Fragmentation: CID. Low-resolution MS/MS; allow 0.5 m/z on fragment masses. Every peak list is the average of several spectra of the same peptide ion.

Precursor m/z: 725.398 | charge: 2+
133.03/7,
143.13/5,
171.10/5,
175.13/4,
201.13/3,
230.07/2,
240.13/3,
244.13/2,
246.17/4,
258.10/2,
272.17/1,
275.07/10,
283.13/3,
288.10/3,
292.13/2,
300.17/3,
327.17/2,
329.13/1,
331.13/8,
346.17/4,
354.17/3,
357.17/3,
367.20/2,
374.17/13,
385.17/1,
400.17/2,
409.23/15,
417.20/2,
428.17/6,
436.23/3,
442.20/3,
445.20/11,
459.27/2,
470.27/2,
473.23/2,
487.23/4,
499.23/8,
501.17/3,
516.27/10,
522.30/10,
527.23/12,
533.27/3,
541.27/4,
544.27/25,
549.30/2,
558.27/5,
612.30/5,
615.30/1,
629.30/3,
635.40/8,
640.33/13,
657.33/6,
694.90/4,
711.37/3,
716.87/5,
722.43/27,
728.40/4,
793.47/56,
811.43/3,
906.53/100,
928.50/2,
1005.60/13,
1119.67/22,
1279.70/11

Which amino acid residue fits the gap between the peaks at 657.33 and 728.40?
Observed 71.07, residue mass 71.04, matched to alanine (A).

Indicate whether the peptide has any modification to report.
Modified: yes (carbamidomethylation on C3).

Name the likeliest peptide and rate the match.
AVC(cam)NVIASLIYAR, 0.99

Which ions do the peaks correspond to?
a2 (143.13); b2 (171.10); y1 (175.13); y2 (246.17); b3 (331.13); y3 (409.23); a4 (417.20); b4-NH3 (428.17); b4 (445.20); a5 (516.27); y4 (522.30); b5-NH3 (527.23); b5 (544.27); y5 (635.40); b6-NH3 or y11++ (640.33); b6 (657.33); b7-NH3 (711.37); y6 (722.43); b7 (728.40); y7 (793.47); y8 (906.53); b9 (928.50); y9 (1005.60); y10 (1119.67); y11 (1279.70)

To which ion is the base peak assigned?
The annotation at m/z 906.53 is y8, which stands for the last 8 residues (IASLIYAR), charge 1+.